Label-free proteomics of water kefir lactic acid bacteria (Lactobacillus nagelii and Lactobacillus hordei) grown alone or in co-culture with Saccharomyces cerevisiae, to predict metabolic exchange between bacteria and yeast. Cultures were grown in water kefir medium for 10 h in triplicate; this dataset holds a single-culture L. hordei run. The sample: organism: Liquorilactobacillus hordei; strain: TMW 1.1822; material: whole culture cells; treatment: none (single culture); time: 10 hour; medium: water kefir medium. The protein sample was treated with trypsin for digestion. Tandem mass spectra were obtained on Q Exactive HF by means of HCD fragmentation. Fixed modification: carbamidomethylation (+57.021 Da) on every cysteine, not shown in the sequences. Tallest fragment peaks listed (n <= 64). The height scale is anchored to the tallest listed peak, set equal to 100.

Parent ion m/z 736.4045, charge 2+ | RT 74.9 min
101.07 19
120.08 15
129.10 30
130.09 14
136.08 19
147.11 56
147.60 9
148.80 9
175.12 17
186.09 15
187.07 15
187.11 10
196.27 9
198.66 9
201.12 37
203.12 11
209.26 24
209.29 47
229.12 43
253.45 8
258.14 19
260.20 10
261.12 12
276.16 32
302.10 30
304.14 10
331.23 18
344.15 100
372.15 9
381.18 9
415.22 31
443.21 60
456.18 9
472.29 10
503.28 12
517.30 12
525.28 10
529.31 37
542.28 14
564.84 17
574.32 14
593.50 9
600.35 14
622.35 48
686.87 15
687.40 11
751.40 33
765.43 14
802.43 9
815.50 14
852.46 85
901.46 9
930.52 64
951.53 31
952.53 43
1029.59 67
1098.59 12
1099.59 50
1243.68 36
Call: VEDVVDKLANIEK (prob. 99%)
Mass error: +1.0 ppm
Explained intensity: 54%
Cleavages seen: 11 of 12
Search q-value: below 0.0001
Protein match: Fructosamine deglycase (BSQ50_11620, A0A3Q8D1D1)
Protein positions: 7-19
Species: Liquorilactobacillus nagelii
Measured neutral mass: 1470.794 Da
Order not shown by the fragments: N10-I11
Ion assignments:
101.07 19 ?
120.08 15 ?
129.10 30 y1-H2O
130.09 14 y1-NH3
136.08 19 ?
147.11 56 y1
147.60 9 ?
148.80 9 ?
175.12 17 ?
186.09 15 int. AN
187.07 15 ?
187.11 10 ?
196.27 9 ?
198.66 9 ?
201.12 37 a2
203.12 11 ?
209.26 24 ?
209.29 47 ?
229.12 43 b2
253.45 8 ?
258.14 19 y2-H2O
260.20 10 ?
261.12 12 ?
276.16 32 y2
302.10 30 ?
304.14 10 ?
331.23 18 ?
344.15 100 b3
372.15 9 ?
381.18 9 ?
415.22 31 a4
443.21 60 b4
456.18 9 ?
472.29 10 ?
503.28 12 y4
517.30 12 ?
525.28 10 ?
529.31 37 ?
542.28 14 b5
564.84 17 y10++
574.32 14 y5
593.50 9 ?
600.35 14 ?
622.35 48 y11++
686.87 15 y12++
687.40 11 y6
751.40 33 ?
765.43 14 ?
802.43 9 ?
815.50 14 y7
852.46 85 ?
901.46 9 ?
930.52 64 y8
951.53 31 b9-H2O
952.53 43 ?
1029.59 67 y9
1098.59 12 ?
1099.59 50 ?
1243.68 36 y11
Looks chimeric with: ADGQFVSGGSILYR, charge 2, m/z 735.37; its peaks: 175.12 is y1, 187.07 is b2, 372.15 is b4, 765.43 is y7, 852.46 is y8, 1098.59 is y10